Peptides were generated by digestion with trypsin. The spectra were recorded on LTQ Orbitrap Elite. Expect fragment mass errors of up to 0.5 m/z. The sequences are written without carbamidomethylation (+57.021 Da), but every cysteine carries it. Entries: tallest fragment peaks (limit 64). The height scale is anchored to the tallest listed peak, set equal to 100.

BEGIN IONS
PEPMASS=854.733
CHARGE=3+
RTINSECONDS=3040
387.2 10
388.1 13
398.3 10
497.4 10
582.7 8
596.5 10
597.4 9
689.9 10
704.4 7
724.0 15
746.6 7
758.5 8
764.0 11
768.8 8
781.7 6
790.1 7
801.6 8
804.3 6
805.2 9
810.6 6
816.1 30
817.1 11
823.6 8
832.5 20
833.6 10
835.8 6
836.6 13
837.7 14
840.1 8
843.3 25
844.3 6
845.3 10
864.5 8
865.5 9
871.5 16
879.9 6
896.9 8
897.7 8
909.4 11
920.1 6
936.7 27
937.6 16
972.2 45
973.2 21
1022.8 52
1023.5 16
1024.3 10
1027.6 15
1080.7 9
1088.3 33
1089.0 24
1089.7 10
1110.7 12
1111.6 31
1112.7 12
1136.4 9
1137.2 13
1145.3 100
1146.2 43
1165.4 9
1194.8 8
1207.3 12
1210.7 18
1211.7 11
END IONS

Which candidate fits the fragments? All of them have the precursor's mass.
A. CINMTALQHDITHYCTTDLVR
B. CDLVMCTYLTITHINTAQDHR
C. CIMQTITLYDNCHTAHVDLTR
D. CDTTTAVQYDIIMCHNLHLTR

Candidate A.

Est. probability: 0.99
Ion assignments:
- 387.2: y3
- 388.1: b3
- 582.7: y9++
- 689.9: y11++
- 704.4: y6
- 764.0: y19+++ or b19+++
- 801.6: y20+++
- 804.3: b7
- 816.1: y13++
- 864.5: y7
- 879.9: y14++
- 936.7: y15++
- 972.2: y16++
- 1022.8: y17++
- 1027.6: y8
- 1088.3: y18++
- 1145.3: y19++ or b19++
- 1194.8: b20++